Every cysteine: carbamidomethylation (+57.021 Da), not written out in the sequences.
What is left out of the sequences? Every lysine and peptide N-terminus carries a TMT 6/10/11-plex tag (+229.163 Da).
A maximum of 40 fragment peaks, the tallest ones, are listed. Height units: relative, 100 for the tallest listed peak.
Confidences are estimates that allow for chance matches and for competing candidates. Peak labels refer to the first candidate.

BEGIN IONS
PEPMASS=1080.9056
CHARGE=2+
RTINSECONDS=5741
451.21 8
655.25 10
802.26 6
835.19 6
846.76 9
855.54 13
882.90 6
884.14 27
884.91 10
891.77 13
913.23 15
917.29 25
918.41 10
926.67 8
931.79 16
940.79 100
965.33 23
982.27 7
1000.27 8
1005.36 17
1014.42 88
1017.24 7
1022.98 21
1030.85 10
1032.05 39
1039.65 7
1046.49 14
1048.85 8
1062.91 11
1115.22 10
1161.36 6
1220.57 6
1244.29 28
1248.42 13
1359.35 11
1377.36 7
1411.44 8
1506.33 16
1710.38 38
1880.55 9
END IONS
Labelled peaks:
- 451.21: y4
- 802.26: y7
- 917.29: y8
- 1046.49: y9
- 1161.36: y10
- 1248.42: y11
- 1377.36: y12
- 913.23: b5
- 1000.27: b6
- 1115.22: b7
- 1244.29: b8
- 1359.35: b9
- 1710.38: b12
- 1880.55: b14
- 982.27: b6-H2O
- 1017.24: b7-H3PO4
- 655.25: y6 or b3
- 1506.33: b10 or y13
- 1032.05: parent-H3PO4++
- 918.41: y8 isotope
Candidate sequences:
1. EES(+79.97)EESDEDM(+15.99)GFGLFD (prob. 0.90)
Intensity explained: 41%
Neutral mass: 2159.797 Da
Stretches of unproven order: E1-E4, M10-F12, G13-L14, F15-D16

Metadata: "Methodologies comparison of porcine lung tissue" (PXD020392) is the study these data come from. The analysed material came from Sus scrofa domesticus. The sample: material: lung tissue; tmt mix: control and hydrogen sulfide inhalation lung samples; fraction: fraction 4. Proteins were subjected to digestion with trypsin. Fragmentation: CID; instrument: Orbitrap Fusion Lumos. The fragment scans are low resolution (about ±0.5 m/z).